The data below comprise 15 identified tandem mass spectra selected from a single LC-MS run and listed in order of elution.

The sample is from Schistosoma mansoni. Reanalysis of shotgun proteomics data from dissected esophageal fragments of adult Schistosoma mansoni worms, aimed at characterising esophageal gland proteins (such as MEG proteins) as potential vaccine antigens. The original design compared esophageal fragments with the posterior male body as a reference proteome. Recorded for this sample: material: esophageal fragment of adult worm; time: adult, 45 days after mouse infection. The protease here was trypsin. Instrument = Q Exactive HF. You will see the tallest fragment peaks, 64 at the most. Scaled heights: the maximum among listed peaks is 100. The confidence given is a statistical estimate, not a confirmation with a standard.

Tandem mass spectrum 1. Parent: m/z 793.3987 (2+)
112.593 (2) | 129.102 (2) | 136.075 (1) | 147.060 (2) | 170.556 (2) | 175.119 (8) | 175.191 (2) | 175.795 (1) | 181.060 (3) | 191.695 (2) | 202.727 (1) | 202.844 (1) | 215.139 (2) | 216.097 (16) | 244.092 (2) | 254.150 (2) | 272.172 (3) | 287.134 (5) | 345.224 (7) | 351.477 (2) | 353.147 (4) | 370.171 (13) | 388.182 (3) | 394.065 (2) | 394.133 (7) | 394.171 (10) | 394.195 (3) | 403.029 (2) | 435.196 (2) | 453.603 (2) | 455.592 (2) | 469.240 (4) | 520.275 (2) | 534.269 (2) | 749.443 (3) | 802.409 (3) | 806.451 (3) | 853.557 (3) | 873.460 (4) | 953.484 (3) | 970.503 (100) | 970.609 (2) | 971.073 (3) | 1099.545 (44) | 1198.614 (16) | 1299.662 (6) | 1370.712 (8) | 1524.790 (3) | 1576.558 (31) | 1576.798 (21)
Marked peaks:
175.119,y1+ +R
802.409,y7+
873.460,y8+ +A
970.503,y9+ +P
1099.545,y10+ +E
1198.614,y11+ +V
1299.662,y12+ +T
216.097,b2+ +SQ
287.134,b3+ +A
388.182,b4+ +T
953.484,y9-NH3+
370.171,b4-H2O+
469.240,b5-H2O+
Putative IDs:
#1 SQATVEPASLNNQAR, 0.99
Theoretical neutral mass: 1584.7856 Da
Intensity explained: 59%
Protein's organism: Schistosoma mansoni

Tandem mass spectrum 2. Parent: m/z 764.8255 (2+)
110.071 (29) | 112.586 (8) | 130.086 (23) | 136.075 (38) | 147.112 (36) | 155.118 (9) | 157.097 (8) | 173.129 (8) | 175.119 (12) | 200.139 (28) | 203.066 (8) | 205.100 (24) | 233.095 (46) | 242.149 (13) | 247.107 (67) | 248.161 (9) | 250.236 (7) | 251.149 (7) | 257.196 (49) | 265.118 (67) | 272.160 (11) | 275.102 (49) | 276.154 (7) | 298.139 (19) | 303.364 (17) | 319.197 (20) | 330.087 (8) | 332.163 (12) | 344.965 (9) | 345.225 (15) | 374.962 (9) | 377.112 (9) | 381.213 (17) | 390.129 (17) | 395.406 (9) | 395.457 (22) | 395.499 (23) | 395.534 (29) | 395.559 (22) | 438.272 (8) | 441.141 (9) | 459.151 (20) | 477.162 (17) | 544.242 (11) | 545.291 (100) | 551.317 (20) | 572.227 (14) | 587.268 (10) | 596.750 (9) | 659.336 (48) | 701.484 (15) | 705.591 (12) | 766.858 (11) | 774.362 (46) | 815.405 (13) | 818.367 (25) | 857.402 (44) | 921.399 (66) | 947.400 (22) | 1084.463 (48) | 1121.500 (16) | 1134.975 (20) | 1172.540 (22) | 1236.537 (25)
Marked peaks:
147.112,y1+ +K
248.161,y2+ +T
319.197,y3+ +A
545.291,y5+ +PE
659.336,y6+ +N
774.362,y7+ +D
921.399,y8+ +M(ox)
1121.500,y10+ +SL
1236.537,y11+ +D
130.086,y1-NH3+
857.402,y8-CH4SO+
1172.540,y11-CH4SO+
275.102,b2-H2O+
390.129,b3-H2O+
477.162,b4-H2O+
265.118,a2+
298.139,internal PEA
377.112,internal M(ox)DN
136.075,imm. Y
Putative IDs:
#1 EYDSLM(ox)DNPEATK, 0.99
Theoretical neutral mass: 1527.6399 Da
Intensity explained: 46%
Protein's organism: Schistosoma mansoni
Looks chimeric with: TMVIHENEDDLGR/2 at m/z 764.86, with y1+ 175.119, b2+ 233.095, b3+ 332.163, y3+ 345.225, y7+ 818.367, y8+ 947.400, y9+ 1084.463

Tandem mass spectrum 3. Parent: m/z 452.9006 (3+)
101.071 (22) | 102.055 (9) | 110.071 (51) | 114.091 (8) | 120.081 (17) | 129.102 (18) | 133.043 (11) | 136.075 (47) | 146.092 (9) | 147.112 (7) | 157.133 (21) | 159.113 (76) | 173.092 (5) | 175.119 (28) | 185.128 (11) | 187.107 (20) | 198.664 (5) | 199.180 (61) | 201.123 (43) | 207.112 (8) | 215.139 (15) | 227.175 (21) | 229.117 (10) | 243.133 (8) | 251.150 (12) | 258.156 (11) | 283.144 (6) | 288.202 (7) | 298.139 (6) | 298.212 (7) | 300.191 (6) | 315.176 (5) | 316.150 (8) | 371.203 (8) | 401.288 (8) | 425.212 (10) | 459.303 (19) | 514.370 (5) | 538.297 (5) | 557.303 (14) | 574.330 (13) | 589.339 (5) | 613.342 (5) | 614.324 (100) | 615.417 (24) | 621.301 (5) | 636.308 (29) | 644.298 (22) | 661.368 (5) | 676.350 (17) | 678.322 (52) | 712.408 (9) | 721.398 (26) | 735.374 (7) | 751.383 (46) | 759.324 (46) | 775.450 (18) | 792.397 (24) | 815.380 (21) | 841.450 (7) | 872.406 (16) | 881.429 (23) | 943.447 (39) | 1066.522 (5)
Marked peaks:
175.119,y1+ +R
621.301,y5+
678.322,y6+ +G
815.380,y7+ +H
227.175,b2+ +IL
258.156,y2-CH4SO+
557.303,y5-CH4SO+
614.324,y6-CH4SO+
751.383,y7-CH4SO+
1066.522,y10-CH4SO+
661.368,b6-H2O+
199.180,a2+
102.055,imm. E
110.071,imm. H
Putative IDs:
#1 ILSDLHGGLEM(ox)R, 0.90
Theoretical neutral mass: 1355.6867 Da
Intensity explained: 35%
Protein's organism: Schistosoma mansoni

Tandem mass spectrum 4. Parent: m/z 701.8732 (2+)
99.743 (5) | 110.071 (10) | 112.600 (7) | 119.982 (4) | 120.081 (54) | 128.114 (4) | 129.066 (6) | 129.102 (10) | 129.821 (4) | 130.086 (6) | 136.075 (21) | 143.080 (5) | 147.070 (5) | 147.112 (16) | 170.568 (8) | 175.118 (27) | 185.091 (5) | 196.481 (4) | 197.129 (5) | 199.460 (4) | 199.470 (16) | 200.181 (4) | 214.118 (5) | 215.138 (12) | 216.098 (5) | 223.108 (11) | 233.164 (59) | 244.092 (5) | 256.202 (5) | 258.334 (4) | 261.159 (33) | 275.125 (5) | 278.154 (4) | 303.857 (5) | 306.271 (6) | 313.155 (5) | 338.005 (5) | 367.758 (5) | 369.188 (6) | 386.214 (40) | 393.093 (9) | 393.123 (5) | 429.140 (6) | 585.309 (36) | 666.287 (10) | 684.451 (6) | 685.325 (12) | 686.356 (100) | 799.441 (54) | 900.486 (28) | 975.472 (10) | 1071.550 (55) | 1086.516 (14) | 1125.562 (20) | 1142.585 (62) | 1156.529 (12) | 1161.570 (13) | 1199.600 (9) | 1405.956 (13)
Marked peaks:
175.118,y1+ +R
386.214,y3+ +PN
585.309,y5+ +AQ
686.356,y6+ +T
799.441,y7+ +I
900.486,y8+ +T
1071.550,y10+ +GN
1142.585,y11+ +A
261.159,b2+ +LF
369.188,y3-NH3+
1125.562,y11-NH3+
233.164,a2+
129.066,internal AG
197.129,internal TI-H2O
215.138,internal TI
216.098,internal NT
120.081,imm. F
Putative IDs:
#1 LFAGNTITAQPNR, 0.99
Theoretical neutral mass: 1401.7365 Da
Intensity explained: 65%
Protein's organism: Schistosoma mansoni

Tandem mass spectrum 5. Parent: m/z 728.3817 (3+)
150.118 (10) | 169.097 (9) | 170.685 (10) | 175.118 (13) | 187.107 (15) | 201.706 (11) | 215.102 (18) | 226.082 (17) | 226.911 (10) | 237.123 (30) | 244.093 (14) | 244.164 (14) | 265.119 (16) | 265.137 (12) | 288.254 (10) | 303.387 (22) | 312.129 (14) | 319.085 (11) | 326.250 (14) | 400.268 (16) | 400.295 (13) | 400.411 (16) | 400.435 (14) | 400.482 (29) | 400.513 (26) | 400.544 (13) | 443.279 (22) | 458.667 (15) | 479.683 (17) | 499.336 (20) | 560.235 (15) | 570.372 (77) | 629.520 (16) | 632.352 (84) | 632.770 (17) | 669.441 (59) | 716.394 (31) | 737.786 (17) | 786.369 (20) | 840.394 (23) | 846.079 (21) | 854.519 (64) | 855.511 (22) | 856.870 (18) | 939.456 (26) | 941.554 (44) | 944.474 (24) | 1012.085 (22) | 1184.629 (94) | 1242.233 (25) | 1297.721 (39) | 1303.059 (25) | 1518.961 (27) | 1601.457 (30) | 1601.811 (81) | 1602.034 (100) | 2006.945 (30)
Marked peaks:
244.164,y2+ +PK
400.268,y3+ +R
499.336,y4+ +V
570.372,y5+ +A
669.441,y6+ +V
854.519,y8+ +GQ
941.554,y9+ +S
1184.629,y11+ +NE
1297.721,y12+ +L
215.102,b2+ +VD
187.107,a2+
Putative IDs:
#1 VDQNQSLTLNESGQVAVRPK, 0.99
Theoretical neutral mass: 2182.1342 Da
Intensity explained: 30%

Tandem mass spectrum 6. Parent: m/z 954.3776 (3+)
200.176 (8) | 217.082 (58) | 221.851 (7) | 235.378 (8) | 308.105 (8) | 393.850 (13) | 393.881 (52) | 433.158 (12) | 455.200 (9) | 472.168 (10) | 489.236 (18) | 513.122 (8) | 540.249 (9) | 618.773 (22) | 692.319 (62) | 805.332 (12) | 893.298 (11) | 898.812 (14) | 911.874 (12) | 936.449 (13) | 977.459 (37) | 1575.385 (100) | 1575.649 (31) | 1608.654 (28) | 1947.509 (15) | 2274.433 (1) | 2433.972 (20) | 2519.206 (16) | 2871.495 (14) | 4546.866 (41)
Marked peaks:
692.319,y5+
977.459,y7+ +ER
489.236,y7++
618.773,y10++ +GSD
1608.654,y13+ +C(cam)PD
911.874,y15++ +VD
217.082,b2+ +SE
433.158,b4+ +TD
893.298,b8-H2O+
472.168,internal PDGSD
Putative IDs:
#1 SETDFC(cam)NGQVDC(cam)PDGSDERPPYC(cam)R, 0.90
Theoretical neutral mass: 2860.1123 Da
Intensity explained: 40%

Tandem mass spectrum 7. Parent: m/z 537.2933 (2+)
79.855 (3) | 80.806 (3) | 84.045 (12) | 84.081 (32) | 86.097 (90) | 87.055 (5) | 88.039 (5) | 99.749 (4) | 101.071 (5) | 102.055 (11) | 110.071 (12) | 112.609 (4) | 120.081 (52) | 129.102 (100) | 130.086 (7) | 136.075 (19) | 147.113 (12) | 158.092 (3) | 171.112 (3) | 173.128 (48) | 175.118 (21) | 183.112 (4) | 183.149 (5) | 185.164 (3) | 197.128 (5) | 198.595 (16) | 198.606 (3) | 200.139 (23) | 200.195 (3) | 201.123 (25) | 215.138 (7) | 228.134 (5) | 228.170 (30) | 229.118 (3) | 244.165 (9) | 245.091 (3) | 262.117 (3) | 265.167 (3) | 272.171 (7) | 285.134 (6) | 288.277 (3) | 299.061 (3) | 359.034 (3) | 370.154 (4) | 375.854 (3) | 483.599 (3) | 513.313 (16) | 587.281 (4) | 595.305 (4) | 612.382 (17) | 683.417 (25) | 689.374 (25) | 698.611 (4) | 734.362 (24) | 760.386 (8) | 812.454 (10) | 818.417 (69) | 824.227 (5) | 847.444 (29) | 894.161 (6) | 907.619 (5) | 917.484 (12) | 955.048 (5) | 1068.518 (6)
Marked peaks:
175.118,y1+ +R
272.171,y2+ +P
513.313,y4+ +QI
612.382,y5+ +V
683.417,y6+ +A
812.454,y7+ +E
262.117,b2+ +FN
158.092,y1-NH3+
245.091,b2-NH3+
84.045,imm. E-H2O
86.097,imm. L/I
87.055,imm. N
101.071,imm. Q
102.055,imm. E
120.081,imm. F
Putative IDs:
#1 FNEAVQIPR, 0.90
Theoretical neutral mass: 1072.5665 Da
Intensity explained: 31%

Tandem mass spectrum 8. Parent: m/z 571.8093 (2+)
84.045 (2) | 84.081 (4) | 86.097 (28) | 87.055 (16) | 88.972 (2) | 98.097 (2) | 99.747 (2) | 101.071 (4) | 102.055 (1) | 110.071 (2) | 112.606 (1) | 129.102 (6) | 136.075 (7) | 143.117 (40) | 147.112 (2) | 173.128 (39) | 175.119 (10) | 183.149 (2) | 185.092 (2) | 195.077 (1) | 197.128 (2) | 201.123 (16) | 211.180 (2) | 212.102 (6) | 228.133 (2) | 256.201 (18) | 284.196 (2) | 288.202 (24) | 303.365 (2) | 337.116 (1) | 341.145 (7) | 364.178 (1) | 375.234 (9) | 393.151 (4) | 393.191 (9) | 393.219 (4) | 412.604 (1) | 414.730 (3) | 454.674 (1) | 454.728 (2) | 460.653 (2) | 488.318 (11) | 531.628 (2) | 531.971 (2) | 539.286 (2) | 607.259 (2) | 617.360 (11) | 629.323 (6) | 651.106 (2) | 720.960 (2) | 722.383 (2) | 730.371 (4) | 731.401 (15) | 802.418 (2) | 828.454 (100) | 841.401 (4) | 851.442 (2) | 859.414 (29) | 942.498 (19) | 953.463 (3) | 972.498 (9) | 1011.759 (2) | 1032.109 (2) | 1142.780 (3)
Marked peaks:
175.119,y1+ +R
288.202,y2+ +L
375.234,y3+ +S
488.318,y4+ +I
617.360,y5+ +E
731.401,y6+ +N
828.454,y7+ +P
414.730,y7++
942.498,y8+ +N
201.123,b2+ +SL
173.128,a2+
212.102,internal NP
228.133,internal LN
341.145,internal PNE
84.045,imm. E-H2O
86.097,imm. L/I
87.055,imm. N
102.055,imm. E
Putative IDs:
#1 SLNPNEISLR, 0.99
Theoretical neutral mass: 1141.6091 Da
Intensity explained: 60%
Protein's organism: Schistosoma mansoni

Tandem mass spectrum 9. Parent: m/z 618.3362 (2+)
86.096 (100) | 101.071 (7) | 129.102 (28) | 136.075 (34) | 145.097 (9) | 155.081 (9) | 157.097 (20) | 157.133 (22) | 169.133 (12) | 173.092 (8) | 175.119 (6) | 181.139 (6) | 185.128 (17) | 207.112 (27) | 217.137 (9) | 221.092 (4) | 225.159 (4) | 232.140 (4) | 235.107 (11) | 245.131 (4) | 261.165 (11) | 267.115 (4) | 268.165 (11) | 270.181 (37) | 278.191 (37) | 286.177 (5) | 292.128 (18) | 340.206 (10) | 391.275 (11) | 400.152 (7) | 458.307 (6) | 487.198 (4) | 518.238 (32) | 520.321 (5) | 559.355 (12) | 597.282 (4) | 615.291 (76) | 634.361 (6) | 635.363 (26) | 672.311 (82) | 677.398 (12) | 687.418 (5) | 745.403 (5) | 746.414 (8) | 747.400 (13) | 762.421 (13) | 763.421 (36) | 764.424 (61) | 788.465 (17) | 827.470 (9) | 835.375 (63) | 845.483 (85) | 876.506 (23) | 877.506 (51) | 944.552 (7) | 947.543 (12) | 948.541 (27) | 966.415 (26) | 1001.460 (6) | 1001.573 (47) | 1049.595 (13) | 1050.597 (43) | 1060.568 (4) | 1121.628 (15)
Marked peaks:
175.119,y1+ +R
232.140,y2+ +G
458.307,y4+ +II
559.355,y5+ +T
687.418,y6+ +Q
788.465,y7+ +T
845.483,y8+ +G
944.552,y9+ +V
1001.573,y10+ +G
235.107,b2+ +AY
292.128,b3+ +G
827.470,y8-H2O+
207.112,a2+
86.096,imm. L/I
101.071,imm. Q
136.075,imm. Y
Putative IDs:
#1 AYGVGTQTIIGR, 0.90
Theoretical neutral mass: 1234.6670 Da
Intensity explained: 29%
Protein's organism: Schistosoma mansoni
Looks chimeric with: GVLMYGPPGC(cam)GK/2 at m/z 618.30, with b2+ 157.097, b3+ 270.181, y5+ 518.238, y6+ 615.291, y7+ 672.311, y8+ 835.375, y9+ 966.415

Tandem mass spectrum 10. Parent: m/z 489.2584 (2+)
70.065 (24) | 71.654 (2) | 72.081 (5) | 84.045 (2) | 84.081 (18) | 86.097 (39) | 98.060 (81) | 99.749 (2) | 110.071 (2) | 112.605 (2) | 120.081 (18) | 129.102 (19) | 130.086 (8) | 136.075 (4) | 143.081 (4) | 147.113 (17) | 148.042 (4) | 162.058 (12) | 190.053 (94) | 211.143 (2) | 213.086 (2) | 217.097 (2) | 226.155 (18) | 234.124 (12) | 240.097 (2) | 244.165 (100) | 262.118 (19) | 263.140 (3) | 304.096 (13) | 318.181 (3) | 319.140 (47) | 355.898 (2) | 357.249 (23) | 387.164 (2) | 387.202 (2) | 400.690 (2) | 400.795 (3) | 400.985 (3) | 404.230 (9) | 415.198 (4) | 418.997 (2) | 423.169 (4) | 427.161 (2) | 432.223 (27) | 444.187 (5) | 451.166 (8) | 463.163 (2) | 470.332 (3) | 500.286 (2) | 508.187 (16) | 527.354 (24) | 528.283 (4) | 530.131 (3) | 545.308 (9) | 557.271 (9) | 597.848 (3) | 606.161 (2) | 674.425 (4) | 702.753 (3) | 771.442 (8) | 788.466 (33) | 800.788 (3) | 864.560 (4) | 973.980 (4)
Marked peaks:
147.113,y1+ +K
244.165,y2+ +P
357.249,y3+ +L
470.332,y4+ +L
527.354,y5+ +G
674.425,y6+ +F
788.466,y7+ +N
190.053,b1+ +(ac)-M(ox)
304.096,b2+ +N
451.166,b3+ +F
508.187,b4+ +G
129.102,y1-H2O+
130.086,y1-NH3+
226.155,y2-H2O+
771.442,y7-NH3+
240.097,b2-CH4SO+
387.164,b3-CH4SO+
444.187,b4-CH4SO+
557.271,b5-CH4SO+
162.058,a1+
423.169,a3+
211.143,internal LP
234.124,internal NF-CO
262.118,internal NF
318.181,internal FGL
319.140,internal NFG
432.223,internal NFGL
70.065,imm. P
84.081,imm. K-NH3
86.097,imm. L/I
120.081,imm. F
Putative IDs:
#1 (ac)-M(ox)NFGLLPK, 0.99
Theoretical neutral mass: 976.5052 Da
Intensity explained: 78%
Protein's organism: Schistosoma mansoni

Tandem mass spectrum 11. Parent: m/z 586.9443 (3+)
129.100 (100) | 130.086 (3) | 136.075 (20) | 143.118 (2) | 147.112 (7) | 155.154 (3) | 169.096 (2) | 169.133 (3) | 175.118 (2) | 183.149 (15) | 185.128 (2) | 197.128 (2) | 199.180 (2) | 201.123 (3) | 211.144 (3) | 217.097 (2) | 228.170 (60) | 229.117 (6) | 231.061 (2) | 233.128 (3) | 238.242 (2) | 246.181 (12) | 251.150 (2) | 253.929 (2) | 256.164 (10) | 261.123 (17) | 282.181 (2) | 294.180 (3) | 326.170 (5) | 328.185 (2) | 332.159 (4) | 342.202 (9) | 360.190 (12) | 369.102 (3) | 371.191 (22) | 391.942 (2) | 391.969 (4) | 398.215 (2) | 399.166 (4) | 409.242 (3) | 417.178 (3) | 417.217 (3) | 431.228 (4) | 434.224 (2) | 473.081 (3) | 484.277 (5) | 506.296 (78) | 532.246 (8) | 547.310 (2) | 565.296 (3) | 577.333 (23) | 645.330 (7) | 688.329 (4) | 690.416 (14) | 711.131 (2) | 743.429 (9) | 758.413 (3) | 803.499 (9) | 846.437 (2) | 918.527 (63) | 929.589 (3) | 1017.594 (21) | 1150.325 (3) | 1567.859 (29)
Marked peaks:
147.112,y1+ +K
294.180,y2+ +F
688.329,y6+
231.061,b2+ +DD
130.086,y1-NH3+
136.075,imm. Y
Putative IDs:
#1 DDLPPIQEYGSSYFK, 0.90
Theoretical neutral mass: 1757.8148 Da
Intensity explained: 6%
Looks chimeric with: IHFPLATYAPVISAEK/3 at m/z 586.32, with b2+ 251.150, b3+ 398.215, y4+ 434.224, y5+ 547.310, y7+ 743.429

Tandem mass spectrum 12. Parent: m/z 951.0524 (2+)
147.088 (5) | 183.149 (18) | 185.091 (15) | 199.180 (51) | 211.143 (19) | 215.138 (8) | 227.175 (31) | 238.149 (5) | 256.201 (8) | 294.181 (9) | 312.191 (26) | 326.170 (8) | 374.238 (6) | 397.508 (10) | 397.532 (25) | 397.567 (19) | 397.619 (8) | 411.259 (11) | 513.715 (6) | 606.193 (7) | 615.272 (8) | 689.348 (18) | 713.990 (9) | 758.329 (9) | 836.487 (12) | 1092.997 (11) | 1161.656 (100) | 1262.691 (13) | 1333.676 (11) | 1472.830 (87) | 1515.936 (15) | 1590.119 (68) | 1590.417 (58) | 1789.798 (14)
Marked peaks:
374.238,y3+ +QVK
836.487,y7+
1161.656,y10+ +PDI
1262.691,y11+ +T
1472.830,y13+ +PI
227.175,b2+ +LI
411.259,b4-H2O+
199.180,a2+
183.149,internal PI-CO
211.143,internal PI
215.138,internal IT
294.181,internal TPI-H2O
312.191,internal TPI
326.170,internal PDI
689.348,internal PDISYL
Putative IDs:
#1 LITTPITPDISYLVQVK, 0.90
Theoretical neutral mass: 1900.0921 Da
Intensity explained: 57%

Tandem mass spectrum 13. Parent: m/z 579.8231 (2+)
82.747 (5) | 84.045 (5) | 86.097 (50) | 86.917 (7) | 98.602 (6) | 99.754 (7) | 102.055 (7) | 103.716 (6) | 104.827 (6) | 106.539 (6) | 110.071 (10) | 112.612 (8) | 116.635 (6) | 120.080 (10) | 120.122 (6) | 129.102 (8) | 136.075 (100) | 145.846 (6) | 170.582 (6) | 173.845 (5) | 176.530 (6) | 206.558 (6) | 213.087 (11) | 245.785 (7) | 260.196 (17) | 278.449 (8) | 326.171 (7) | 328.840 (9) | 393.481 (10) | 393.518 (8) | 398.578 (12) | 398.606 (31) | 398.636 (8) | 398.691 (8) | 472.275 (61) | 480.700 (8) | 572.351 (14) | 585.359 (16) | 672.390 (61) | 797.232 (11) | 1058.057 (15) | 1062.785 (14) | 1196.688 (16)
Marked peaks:
260.196,y2+ +IK
472.275,y4+ +PD
585.359,y5+ +L
672.390,y6+ +S
129.102,y1-H2O+
84.045,a1+
213.087,internal PD
326.171,internal LPD
86.097,imm. L/I
136.075,imm. Y
Putative IDs:
#1 (pyro)-QIYVSLPDIK, 0.90
Theoretical neutral mass: 1157.6332 Da
Intensity explained: 53%
Protein's organism: Schistosoma mansoni

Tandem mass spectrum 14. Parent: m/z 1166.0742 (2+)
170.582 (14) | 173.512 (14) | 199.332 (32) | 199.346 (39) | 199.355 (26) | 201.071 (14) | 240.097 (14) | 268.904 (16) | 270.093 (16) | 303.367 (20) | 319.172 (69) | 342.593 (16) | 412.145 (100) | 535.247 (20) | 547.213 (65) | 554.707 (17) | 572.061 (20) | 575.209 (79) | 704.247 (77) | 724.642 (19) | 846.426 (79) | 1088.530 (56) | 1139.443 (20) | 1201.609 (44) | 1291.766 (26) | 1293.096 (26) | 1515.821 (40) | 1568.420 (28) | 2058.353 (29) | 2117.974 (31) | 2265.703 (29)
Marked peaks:
319.172,y3+ +SGR
535.247,y5+ +TD
846.426,y8+ +PTI
1088.530,y10+ +NQ
1201.609,y11+ +I
240.097,b2+ +(pyro)-QQ
412.145,b4+ +DG
575.209,b5+ +Y
704.247,b6+ +E
547.213,a5+
Putative IDs:
#1 (pyro)-QQDGYEISLLINQPTITDSGR, 0.90
Theoretical neutral mass: 2330.1390 Da
Intensity explained: 55%

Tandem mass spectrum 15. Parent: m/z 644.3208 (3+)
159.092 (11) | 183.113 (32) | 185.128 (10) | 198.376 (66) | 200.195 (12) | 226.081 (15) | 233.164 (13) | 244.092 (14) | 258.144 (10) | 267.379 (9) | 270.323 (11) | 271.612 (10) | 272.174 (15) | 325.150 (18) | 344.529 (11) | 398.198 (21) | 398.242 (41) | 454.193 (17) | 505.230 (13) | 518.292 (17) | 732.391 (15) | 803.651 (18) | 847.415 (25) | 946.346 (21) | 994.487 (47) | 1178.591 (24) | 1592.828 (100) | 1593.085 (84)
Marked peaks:
518.292,y4+
732.391,y6+ +VD
847.415,y7+ +D
994.487,y8+ +F
325.150,b3+ +(pyro)-QVN
454.193,b4+ +E
258.144,y2-NH3+
183.113,a2+
159.092,imm. W
Putative IDs:
#1 (pyro)-QVNEWIALFDVDKDQK, 0.90
Theoretical neutral mass: 1929.9472 Da
Intensity explained: 27%
Protein's organism: Schistosoma mansoni